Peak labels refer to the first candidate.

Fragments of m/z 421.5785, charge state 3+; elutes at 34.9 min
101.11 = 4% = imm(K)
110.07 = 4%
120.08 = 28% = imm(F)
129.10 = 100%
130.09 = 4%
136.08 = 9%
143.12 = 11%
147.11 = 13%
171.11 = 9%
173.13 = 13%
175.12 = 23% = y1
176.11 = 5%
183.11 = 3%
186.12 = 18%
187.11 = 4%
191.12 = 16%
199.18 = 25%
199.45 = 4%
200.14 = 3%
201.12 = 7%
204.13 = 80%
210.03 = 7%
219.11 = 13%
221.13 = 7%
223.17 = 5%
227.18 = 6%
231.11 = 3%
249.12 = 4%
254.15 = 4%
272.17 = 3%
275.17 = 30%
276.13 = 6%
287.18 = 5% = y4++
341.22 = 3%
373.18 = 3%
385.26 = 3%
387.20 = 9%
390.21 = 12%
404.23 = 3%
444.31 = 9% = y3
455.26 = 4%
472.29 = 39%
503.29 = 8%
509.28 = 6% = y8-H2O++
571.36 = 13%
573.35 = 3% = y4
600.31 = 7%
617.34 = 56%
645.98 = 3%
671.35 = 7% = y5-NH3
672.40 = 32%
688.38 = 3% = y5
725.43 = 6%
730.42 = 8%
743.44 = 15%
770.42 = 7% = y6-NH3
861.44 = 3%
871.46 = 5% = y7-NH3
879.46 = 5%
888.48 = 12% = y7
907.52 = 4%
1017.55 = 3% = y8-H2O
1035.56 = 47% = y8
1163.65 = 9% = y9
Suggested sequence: VKFTVDELRR
Posterior probability: 99%
Mods: none | Calculated monoisotopic mass: 1261.7143 Da | Precursor mass error: -0.5 ppm | Cleavages seen: 7 of 9 | Protein: Tr-type G domain-containing protein (A0A5K4F8X9) | Taxon: Schistosoma mansoni

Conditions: This one is from Schistosoma mansoni. Enzyme used for proteolysis: trypsin.